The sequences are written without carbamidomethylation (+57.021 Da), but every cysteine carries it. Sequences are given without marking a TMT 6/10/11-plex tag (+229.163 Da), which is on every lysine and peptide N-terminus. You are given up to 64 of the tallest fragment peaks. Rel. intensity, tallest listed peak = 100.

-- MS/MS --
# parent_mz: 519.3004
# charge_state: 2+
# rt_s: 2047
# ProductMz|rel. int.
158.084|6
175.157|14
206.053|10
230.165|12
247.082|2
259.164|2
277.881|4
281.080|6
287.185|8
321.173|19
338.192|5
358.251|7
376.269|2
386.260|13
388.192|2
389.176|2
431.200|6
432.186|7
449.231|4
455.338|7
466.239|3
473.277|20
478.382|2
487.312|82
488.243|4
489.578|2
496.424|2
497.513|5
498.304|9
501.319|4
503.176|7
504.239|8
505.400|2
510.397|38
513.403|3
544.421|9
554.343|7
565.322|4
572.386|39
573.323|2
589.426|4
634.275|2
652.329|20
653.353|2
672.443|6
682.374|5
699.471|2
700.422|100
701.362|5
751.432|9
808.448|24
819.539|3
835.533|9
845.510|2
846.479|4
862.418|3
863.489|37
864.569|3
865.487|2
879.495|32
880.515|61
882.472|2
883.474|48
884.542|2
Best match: GVSVQYR
Probability correct: 99%
PTMs: only the fixed ones; Monoisotopic mass: 1036.5868 Da; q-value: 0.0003; From protein: Glycerophosphocholine phosphodiesterase GPCPD1 (GPCPD1, Q9NPB8); Protein's organism: Homo sapiens
Annotation: 700.422 is b5, 863.489 is b6, 473.277 is b3, 652.329 is y5, 386.260 is b2, 751.432 is y6, 287.185 is b1, 554.343 is b4-H2O, 358.251 is a2, 338.192 is y2, 565.322 is y4, 846.479 is b6-NH3, 449.231 is y3-NH3, 466.239 is y3

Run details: The sample was prepared from Homo sapiens. The proteins were cleaved with trypsin. Instrument: Orbitrap Fusion Lumos; fragmentation: CID.